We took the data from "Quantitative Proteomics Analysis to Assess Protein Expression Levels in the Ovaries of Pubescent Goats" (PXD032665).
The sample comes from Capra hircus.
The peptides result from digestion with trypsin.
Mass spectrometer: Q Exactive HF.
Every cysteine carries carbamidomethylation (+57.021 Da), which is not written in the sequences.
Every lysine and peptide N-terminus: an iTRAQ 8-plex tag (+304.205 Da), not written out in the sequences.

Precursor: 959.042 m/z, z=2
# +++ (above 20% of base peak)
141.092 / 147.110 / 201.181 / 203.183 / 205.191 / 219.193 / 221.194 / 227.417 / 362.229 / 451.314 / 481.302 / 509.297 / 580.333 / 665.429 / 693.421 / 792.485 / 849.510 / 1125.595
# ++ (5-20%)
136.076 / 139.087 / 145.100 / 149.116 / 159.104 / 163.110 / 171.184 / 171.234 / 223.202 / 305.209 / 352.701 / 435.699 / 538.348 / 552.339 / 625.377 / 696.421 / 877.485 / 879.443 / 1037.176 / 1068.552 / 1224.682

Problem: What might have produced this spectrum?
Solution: GFALVGVGSEASSK
Estimated confidence: 0.99

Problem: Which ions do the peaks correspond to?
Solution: whole tag 305.209, b1 362.229, y1 451.314, a2 481.302, b2 509.297, y2 538.348, a3 552.339, b3 580.333, y3 625.377, b4 693.421, y4 696.421, b5 792.485, b6 849.510, y9 1125.595, y10 1224.682

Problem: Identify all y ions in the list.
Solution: y1, y2, y3, y4, y9 and y10.

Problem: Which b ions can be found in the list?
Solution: b1, b2, b3, b4, b5 and b6.

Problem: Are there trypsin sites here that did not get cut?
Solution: No missed cleavages.

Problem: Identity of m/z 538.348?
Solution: What appears at m/z 538.348 is y2, namely the last 2 residues (SK), charge 1+.